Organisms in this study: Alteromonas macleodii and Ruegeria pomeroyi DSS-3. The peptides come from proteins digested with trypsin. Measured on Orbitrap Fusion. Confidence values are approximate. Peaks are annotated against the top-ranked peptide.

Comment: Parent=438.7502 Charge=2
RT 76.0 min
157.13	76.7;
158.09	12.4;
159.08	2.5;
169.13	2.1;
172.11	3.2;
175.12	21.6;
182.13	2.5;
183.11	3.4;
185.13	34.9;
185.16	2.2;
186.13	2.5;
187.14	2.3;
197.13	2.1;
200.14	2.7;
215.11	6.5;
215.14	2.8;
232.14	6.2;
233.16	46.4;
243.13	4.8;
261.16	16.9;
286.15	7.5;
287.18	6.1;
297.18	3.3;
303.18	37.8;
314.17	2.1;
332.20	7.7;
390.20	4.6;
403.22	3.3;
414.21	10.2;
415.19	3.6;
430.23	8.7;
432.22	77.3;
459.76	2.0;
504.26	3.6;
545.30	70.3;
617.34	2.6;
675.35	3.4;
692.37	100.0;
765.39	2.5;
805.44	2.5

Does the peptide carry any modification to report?
No, none to report.

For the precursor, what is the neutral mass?
The value is 875.486 Da, the product of (m/z − 1.00728) and 2.

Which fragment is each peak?
175.12 = y1 +R; 232.14 = y2 +G; 303.18 = y3 +A; 432.22 = y4 +E; 545.30 = y5 +L; 692.37 = y6 +F; 185.13 = b2 +AL; 332.20 = b3 +F; 158.09 = y1-NH3; 215.11 = y2-NH3; 286.15 = y3-NH3; 414.21 = y4-H2O; 415.19 = y4-NH3; 675.35 = y6-NH3; 157.13 = a2; 215.14 = int LE-CO; 233.16 = int LF-CO; 243.13 = int LE; 261.16 = int LF; 314.17 = int LEA; 390.20 = int FLE; 186.13 = b2 13C

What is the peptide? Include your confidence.
- ALFLEAGR | 99%